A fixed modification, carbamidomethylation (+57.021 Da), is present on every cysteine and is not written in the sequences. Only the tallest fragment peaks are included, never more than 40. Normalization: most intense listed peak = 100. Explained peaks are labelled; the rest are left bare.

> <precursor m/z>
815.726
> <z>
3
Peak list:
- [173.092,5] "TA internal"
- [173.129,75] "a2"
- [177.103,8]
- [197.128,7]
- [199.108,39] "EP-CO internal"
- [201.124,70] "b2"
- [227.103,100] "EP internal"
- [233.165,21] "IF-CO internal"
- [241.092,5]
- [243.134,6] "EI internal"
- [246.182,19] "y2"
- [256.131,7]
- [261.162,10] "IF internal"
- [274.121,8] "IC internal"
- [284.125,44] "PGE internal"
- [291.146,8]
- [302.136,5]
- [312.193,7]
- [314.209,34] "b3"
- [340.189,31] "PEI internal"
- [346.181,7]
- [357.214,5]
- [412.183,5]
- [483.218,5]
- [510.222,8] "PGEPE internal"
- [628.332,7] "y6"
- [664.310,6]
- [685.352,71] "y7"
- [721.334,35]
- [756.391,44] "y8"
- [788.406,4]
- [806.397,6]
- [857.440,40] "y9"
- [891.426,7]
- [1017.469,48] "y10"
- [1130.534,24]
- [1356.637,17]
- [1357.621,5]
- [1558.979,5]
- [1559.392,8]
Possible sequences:
- TVIFSGGGSPGEPEICTAGD(-18.01)DGLVK: 20%
- TVIFSGGGSPGEPEICTAGDD(-18.01)GLVK: 20%
The peaks do not settle the modification site.
Precursor neutral mass: 2444.156 Da

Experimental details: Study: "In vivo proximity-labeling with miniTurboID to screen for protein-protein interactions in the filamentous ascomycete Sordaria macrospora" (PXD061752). The biological material was derived from Sordaria macrospora. The sample: material: mycelium, biotin affinity-enriched proteins; medium: Biomalt maize medium. Digestion was done with trypsin. Run on Q Exactive HF. Processing: isotope clusters collapsed and converted to charge 1; other peaks left as measured.